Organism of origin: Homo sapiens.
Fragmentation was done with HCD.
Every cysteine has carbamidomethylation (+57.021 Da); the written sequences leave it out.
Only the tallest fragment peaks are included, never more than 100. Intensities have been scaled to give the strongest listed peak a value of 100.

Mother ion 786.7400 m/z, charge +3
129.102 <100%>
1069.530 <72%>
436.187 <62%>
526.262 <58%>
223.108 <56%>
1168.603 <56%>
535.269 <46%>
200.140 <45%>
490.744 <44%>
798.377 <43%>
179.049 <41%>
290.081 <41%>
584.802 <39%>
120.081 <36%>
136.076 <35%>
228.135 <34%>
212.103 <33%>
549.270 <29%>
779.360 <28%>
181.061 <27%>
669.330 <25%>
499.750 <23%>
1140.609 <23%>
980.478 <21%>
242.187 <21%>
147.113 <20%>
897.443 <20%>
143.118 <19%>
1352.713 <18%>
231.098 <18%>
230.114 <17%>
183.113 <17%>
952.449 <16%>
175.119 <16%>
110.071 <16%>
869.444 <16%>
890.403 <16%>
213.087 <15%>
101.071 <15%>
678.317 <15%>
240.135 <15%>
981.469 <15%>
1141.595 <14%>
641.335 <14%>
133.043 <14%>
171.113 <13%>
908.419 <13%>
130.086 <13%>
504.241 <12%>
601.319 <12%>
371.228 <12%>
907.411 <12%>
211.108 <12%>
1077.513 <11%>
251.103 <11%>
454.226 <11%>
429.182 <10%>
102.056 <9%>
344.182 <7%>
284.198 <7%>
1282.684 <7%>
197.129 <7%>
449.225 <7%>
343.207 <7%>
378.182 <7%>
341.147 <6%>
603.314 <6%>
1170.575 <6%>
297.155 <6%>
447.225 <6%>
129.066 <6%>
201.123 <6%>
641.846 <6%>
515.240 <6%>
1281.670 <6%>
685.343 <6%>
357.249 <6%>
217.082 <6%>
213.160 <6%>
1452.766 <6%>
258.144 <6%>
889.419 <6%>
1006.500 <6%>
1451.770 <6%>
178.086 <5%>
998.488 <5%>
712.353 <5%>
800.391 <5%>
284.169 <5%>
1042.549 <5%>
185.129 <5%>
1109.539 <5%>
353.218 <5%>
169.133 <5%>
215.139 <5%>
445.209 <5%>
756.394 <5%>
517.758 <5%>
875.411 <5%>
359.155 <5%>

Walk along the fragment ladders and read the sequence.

At charge 3+, a precursor m/z of 786.7400 gives a neutral mass of 2357.198 Da.

y-ion ladder, read starting at the C-terminus, from H2O plus a proton (19.018):
y1 179.049: +160.031 = C(+57.02)
y3 436.187: +257.138 = possibly E + K, or R + T
y4 549.270: +113.083 = L/I
y5 678.317: +129.047 = E
y6 779.360: +101.043 = T
y7 907.411: +128.051 = Q
y9 1077.513: +170.102 = possibly A + V, or G + L/I
What is left from the last y ion to MH+: 1280.69 = a gap of unknown composition

b ions, from the N-terminus, starting at a proton (1.007):
b(n) 343.207: +342.200 = possibly R + W
b(n) 669.330: +326.123 = a mass that would fit Y + Y
b(n) 798.377: +129.047 = E
b(n) 897.443: +99.066 = V
b(n) 998.488: +101.045 = T
b(n) 1069.530: +71.042 = A
b(n) 1168.603: +99.073 = V
b(n) 1281.670: +113.067 = L/I
b(n) 1352.713: +71.043 = A
b(n) 1451.770: +99.057 = V

Putting the steps together: [342.200][326.123]EVTAVLAVQTEL[257.138]C. This is not a full sequence. Leu and Ile weigh the same, so both are written L.

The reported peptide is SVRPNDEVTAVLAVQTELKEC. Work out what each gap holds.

SVR accounts for the 342.200 gap (calc. 342.202).
PND accounts for the 326.123 gap (calc. 326.123).
KE accounts for the 257.138 gap (calc. 257.138).
Calculated mass 2357.190 Da; observed 2357.198 Da.

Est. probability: 99%
Explained peaks: 179.049 is y1; 436.187 is y3; 549.270 is y4; 678.317 is y5; 779.360 is y6; 907.411 is y7; 1006.500 is y8; 1077.513 is y9; 343.207 is b3; 669.330 is b6; 798.377 is b7; 897.443 is b8; 449.225 is b8²⁺; 998.488 is b9; 499.750 is b9²⁺; 1069.530 is b10; 535.269 is b10²⁺; 1168.603 is b11; 584.802 is b11²⁺; 1281.670 is b12; 641.335 is b12²⁺; 1352.713 is b13; 1451.770 is b14; 290.081 is y2-H2O; 889.419 is y7-H2O; 890.403 is y7-NH3; 445.209 is y7-H2O²⁺; 980.478 is b9-H2O; 981.469 is b9-NH3; 490.744 is b9-H2O²⁺; 526.262 is b10-H2O²⁺; 869.444 is a8; 143.118 is int AV-CO; 171.113 is int AV; 183.113 is int VT-H2O; 185.129 is int LA; 200.140 is int VQ-CO; 201.123 is int VT; 212.103 is int PN; 213.087 is int TE-H2O; 213.160 is int VL; 228.135 is int VQ; 230.114 is int QT; 231.098 is int TE; 240.135 is int KE-H2O; 242.187 is int LK; 258.144 is int KE; 284.198 is int AVL; 341.147 is int QTE-H2O; 344.182 is int TEL; 353.218 is int ELK-H2O; 359.155 is int QTE; 371.228 is int ELK; 101.071 is imm Q; 102.056 is imm E; 133.043 is imm C(cam); 908.419 is y7 isotope; 1282.684 is b12 isotope; 1452.766 is b14 isotope